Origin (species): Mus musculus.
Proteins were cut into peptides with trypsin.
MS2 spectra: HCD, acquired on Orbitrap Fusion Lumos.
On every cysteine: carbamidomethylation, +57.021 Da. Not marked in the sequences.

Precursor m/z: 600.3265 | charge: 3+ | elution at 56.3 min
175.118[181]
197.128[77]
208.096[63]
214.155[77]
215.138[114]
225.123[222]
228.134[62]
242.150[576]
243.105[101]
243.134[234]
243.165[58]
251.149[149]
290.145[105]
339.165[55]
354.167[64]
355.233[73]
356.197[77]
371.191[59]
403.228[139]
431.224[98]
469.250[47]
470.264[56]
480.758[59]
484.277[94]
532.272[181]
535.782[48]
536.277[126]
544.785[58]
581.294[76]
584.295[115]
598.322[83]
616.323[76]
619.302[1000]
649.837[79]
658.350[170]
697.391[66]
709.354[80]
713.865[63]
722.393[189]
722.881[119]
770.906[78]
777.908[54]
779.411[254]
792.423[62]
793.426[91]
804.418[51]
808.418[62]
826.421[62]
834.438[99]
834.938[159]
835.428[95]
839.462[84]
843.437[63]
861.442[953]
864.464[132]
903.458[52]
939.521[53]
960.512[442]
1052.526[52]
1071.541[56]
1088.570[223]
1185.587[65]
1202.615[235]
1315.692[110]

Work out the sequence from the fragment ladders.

Precursor m/z 600.3265 at 3+ works out to 1797.958 Da neutral mass.

y ions read from the C-terminal end; the starting point is water plus a proton (19.018):
y1 175.118: +156.100 = R
y2 290.145: +115.027 = D
y3 403.228: +113.083 = L/I
y4 532.272: +129.044 = E
y5 619.302: +87.030 = S
y(n) 861.442: +242.140 = tentatively E + L/I, or K + N, order unknown
y(n) 960.512: +99.070 = V
y(n) 1088.570: +128.058 = Q
y(n) 1202.615: +114.045 = N
y(n) 1315.692: +113.077 = L/I
What remains between the final y ion and the whole peptide (MH+)? 483.27 = a gap that this step does not resolve

b-ion series, N-terminus onward, starting at 1.007 (a proton):
b2 242.150: +241.143 = tentatively L/I + Q, order unknown
b3 355.233: +113.083 = L/I
b4 484.277: +129.044 = E
b(n) 839.462: +355.185 = a gap that this step does not resolve

That gives (241.143 Da)LELNQV(242.140 Da)SELDR; these steps do not settle the rest. Leu and Ile weigh the same, so both are written L.

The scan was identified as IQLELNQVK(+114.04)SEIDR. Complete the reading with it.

The gap of 241.143 is IQ, calculated 241.143.
The gap of 242.140 is K(+114.04), calculated 242.138.
The whole peptide comes to 1797.958 Da, against 1797.958 measured.

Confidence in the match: very high, 99%
Fragment annotation: y5 (619.302), y6 (861.442), b2 (242.150), y7 (960.512), y12^2 (779.411), y9 (1202.615), internal-LE (243.134), y8 (1088.570), b2-NH3 (225.123), y4 (532.272), y1 (175.118), y10^2 (658.350), y13-NH3^2 (834.938), y3 (403.228), y8-NH3^2 (536.277), y11^2 (722.881), internal-LE-CO (215.138), y10 (1315.692), y2 (290.145), y13-H2O^2 (834.438), y6^2 (431.224), b4 (484.277), b7 (839.462), y10-NH3^2 (649.837), y12-NH3^2 (770.906), a2 (214.155), b3 (355.233), y9-NH3 (1185.587), y13^2 (843.437), y11-H2O^2 (713.865), internal-LN (228.134), y7^2 (480.758), internal-QLE (371.191), y8^2 (544.785), internal-LELN (470.264), y8-NH3 (1071.541), b13-NH3^2 (804.418), y8-H2O^2 (535.782)